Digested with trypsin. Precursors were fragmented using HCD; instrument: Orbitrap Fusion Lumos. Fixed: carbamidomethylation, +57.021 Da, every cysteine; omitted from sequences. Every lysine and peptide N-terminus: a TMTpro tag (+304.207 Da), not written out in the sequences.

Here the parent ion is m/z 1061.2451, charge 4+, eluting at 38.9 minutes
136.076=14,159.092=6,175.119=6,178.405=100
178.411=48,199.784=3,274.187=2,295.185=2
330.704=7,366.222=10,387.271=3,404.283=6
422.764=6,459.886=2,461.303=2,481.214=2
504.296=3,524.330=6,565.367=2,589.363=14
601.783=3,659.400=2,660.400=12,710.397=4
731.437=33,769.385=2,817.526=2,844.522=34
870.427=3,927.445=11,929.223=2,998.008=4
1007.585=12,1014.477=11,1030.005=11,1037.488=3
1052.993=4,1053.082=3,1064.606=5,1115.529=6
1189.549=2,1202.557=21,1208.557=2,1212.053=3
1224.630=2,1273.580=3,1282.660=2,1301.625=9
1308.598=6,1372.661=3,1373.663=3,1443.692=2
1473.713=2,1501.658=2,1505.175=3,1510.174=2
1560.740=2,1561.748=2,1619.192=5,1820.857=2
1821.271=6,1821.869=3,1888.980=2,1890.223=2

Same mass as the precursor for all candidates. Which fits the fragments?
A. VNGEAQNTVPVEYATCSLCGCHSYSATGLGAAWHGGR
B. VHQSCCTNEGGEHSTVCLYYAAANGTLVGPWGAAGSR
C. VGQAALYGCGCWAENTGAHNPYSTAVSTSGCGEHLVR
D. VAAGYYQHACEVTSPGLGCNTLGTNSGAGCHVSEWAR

Choose C, VGQAALYGCGCWAENTGAHNPYSTAVSTSGCGEHLVR. b and y ions that find a matching peak: 3 for A, 4 for B, 25 for C and 2 for D.

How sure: 0.99
Peaks accounted for: 136.076: Y immonium, 159.092: W immonium, 175.119: y1, 274.187: y2, 387.271: y3, 404.283: b1, 461.303: b2, 524.330: y4, 589.363: b3, 601.783: y11++, 660.400: b4, 710.397: y6, 731.437: b5, 844.522: b6, 870.427: y7, 927.445: y8, 1007.585: b7, 1014.477: y9, 1064.606: b8, 1115.529: y10, 1202.557: y11, 1224.630: b9, 1301.625: y12, 1372.661: y13, 1373.663: y13 isotope, 1473.713: y14, 1560.740: y15, 1561.748: y15 isotope, 1820.857: y17, 1821.869: y17 isotope